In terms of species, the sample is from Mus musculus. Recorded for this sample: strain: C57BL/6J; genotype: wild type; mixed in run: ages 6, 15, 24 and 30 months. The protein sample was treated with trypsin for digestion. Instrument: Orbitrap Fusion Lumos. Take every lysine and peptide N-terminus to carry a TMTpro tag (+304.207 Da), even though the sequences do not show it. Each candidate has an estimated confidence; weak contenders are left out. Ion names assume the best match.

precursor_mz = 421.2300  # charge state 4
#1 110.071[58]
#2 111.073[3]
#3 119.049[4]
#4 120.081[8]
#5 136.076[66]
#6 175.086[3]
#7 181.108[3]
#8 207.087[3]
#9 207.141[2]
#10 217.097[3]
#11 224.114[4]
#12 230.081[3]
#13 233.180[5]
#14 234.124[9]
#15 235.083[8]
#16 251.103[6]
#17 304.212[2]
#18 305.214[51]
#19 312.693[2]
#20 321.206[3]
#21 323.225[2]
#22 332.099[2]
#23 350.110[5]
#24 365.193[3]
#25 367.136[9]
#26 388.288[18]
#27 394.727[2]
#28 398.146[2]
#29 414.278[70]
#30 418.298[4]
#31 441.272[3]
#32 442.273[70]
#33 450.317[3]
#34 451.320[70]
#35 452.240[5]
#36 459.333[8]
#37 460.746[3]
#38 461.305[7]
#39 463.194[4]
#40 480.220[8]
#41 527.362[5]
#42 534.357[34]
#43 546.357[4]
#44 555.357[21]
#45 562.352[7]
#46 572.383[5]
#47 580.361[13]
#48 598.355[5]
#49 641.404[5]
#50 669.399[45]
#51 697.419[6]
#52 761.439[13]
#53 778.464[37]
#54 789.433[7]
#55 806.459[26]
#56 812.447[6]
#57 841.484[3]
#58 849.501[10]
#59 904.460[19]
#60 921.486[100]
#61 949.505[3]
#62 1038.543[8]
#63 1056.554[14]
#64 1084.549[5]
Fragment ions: 451.32 [y1] | 598.36 [y2] | 442.27 [b1] | 555.36 [b2] | 669.40 [b3] | 806.46 [b4] | 921.49 [b5] | 1084.55 [b6] | 534.36 [y2-CH4SO] | 697.42 [y3-CH4SO] | 812.45 [y4-CH4SO] | 949.51 [y5-CH4SO] | 789.43 [b4-NH3] | 394.73 [b4-H2O++] | 904.46 [b5-NH3] | 452.24 [b5-H2O++] | 414.28 [a1] | 527.36 [a2] | 641.40 [a3] | 778.46 [a4] | 1056.55 [a6] | 365.19 [int(LNH)] | 367.14 [int(NHD)] | 480.22 [int(LNHD)] | 110.07 [Imm-H] | 136.08 [Imm-Y] | 305.21 [intact tag] | 111.07 [Imm-H isotope]
First choice: HLNHDYM(+15.99)K
Estimated probability: 0.99
Modifications: oxidation on M7
Elemental formula: C62[13C]14H118N16[15N]4O20S
Explained intensity: 79%
Bonds covered: 7 of 7
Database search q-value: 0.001